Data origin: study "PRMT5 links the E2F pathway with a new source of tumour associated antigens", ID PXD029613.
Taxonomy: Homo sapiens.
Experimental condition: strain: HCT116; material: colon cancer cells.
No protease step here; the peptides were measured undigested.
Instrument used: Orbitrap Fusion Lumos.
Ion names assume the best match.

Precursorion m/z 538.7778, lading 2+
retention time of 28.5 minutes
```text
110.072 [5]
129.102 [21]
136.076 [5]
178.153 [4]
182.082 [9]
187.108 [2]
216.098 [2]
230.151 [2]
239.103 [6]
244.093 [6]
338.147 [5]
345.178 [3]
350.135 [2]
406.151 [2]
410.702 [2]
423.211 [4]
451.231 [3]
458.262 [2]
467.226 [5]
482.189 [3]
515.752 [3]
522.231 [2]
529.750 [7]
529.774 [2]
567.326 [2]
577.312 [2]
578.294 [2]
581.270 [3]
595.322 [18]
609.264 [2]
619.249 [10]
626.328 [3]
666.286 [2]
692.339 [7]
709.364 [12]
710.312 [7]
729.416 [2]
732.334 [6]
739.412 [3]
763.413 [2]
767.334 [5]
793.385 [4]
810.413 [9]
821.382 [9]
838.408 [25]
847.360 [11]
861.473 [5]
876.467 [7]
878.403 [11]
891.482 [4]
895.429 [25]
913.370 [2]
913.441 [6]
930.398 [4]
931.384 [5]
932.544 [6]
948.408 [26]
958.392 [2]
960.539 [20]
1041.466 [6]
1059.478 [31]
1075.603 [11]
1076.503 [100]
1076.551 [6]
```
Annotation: 110.072: H immonium; 338.147: b3; 451.231: b4; 529.774: precursor-H2O^2; 626.328: y6; 739.412: y7; 763.413: b7; 876.467: y8; 1076.551: precursor
Plausible peptides:
#1 AEHLIAQHSA | 90%
Modifications: none
Formula: C46H73N15O15
Calculated monoisotopic mass: 1075.5411 Da
From protein: COP9 signalosome complex subunit 6 (COPS6, Q7L5N1)
Species: Homo sapiens
Likely co-fragmented peptide: KTDLHNEGY/2 at m/z 538.75, with 182.082: y1; 230.151: b2; 239.103: y2; 345.178: b3; 458.262: b4; 482.189: y4; 595.322: b5; 619.249: y5; 709.364: b6; 732.334: y6; 838.408: b7; 847.360: y7; 895.429: b8; 948.408: y8